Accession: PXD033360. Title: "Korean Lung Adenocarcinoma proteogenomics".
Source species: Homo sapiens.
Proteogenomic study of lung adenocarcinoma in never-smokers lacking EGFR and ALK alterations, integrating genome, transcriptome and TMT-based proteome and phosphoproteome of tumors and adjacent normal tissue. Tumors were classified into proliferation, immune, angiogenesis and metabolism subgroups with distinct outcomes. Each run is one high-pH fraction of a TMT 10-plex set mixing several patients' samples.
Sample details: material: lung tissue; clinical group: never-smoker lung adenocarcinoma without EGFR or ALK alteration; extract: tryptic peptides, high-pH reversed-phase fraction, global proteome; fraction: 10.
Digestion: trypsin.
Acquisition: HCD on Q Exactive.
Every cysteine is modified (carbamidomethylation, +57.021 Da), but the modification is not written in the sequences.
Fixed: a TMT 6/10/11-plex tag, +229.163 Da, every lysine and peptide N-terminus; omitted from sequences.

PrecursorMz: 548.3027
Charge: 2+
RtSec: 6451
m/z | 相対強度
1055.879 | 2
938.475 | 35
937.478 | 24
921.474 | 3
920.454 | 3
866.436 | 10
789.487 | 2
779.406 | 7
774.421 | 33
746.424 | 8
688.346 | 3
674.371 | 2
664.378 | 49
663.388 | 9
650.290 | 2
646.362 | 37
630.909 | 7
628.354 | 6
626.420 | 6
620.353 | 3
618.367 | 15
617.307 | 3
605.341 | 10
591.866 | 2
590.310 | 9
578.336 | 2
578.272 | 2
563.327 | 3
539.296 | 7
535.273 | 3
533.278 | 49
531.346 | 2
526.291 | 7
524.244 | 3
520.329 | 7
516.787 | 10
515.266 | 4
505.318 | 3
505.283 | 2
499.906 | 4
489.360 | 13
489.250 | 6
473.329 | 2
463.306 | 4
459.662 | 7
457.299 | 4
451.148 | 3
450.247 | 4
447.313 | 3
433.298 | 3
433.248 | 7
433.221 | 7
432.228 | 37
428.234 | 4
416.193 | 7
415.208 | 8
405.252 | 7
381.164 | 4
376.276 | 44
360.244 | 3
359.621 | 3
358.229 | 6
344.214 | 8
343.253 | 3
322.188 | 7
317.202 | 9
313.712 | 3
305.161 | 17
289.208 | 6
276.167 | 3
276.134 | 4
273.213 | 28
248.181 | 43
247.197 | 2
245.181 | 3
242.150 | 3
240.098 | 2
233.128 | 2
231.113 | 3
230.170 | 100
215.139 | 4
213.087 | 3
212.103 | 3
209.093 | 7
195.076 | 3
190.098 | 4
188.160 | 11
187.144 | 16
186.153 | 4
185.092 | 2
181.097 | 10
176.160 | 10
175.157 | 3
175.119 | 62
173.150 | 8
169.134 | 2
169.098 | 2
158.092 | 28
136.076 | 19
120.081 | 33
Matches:
1) SDTLQFR, 0.99
Mods: only the fixed ones; Calculated monoisotopic mass: 1094.5923 Da; Error: -1.3 ppm; Bond coverage: 6 of 6; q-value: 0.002; Protein's organism: Homo sapiens; Peptide ends: one end was not made by the enzyme; Order taken from the database: none
Interpreted peaks: imm. F (120.081) | y_1-NH3 (158.092) | y_1 (175.119) | cleaved tag (230.170) | a_1 (289.208) | y_2-NH3 (305.161) | b_1 (317.202) | y_2 (322.188) | b_2 (432.228) | y_3-NH3 (433.221) | y_3 (450.247) | a_3 (505.283) | b_3-H2O (515.266) | b_3 (533.278) | prec-H2O 2+ (539.296) | y_4 (563.327) | a_4 (618.367) | b_4-H2O (628.354) | b_4 (646.362) | y_5 (664.378) | a_5 (746.424) | b_5 (774.421) | y_6 (779.406)